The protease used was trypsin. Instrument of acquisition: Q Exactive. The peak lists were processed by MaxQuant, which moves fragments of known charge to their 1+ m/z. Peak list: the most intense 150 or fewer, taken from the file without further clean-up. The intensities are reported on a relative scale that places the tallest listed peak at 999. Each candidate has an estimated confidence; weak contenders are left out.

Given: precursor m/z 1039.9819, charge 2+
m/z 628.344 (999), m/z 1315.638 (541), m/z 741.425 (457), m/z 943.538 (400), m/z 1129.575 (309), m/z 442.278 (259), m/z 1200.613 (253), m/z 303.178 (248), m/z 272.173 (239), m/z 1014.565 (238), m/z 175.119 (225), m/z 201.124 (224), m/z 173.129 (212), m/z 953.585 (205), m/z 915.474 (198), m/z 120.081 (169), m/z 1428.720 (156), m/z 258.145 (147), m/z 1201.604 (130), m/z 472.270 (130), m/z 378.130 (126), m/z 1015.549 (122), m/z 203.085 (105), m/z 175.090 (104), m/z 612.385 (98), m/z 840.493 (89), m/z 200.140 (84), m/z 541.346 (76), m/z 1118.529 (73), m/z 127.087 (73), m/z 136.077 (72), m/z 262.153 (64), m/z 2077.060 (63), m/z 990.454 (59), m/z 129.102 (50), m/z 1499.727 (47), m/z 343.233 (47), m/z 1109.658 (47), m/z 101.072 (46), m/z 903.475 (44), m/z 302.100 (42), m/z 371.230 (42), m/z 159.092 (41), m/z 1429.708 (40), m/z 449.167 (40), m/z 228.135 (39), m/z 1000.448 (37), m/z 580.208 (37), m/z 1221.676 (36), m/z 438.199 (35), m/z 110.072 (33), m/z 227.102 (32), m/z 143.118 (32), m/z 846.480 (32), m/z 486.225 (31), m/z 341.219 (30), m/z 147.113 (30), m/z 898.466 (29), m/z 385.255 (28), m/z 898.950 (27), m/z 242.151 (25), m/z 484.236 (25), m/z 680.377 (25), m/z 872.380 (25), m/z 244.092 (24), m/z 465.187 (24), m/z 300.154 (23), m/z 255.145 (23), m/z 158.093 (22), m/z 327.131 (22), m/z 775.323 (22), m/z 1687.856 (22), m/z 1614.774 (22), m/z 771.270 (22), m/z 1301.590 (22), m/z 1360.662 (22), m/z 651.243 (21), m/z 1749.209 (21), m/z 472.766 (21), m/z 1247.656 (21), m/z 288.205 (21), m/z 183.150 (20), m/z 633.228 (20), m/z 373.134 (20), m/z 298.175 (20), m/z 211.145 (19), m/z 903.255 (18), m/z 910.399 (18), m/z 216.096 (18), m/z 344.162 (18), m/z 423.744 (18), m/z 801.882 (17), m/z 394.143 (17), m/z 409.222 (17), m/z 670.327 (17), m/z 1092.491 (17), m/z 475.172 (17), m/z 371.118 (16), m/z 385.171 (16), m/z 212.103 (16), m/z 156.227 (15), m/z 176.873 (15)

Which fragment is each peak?
y1 +R 175.119, y2 +P 272.173, y3 +L 385.255, y4 +G 442.278, y5 +V 541.346, y6 +A 612.385, y7 +E 741.425, y8 +C[+71.0371] 915.474, y10 +DV 1129.575, y11 +A 1200.613, y12 +D 1315.638, y13 +L 1428.720, y15 +DA 1614.774, b2 +AM 203.085, b4 +FD 465.187, b5 +D 580.208, b6 +A 651.243, y1-NH3 158.093, y2-NH3 255.145, b6-H2O 633.228, a2 175.090, int. AVG 228.135, int. DAL 300.154, int. DDA 302.100, int. AVGL 341.219, int. FDD 378.130, int. MFD 394.143, int. FDDA 449.167, immonium F 120.081

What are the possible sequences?
1. AMFDDALDADVC[+71.0371]EAVGLPR	90%

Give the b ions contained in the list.
b2, b4, b5 and b6.

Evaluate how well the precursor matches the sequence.
By calculation the m/z is 1039.9797, which means an error of +2.1 ppm.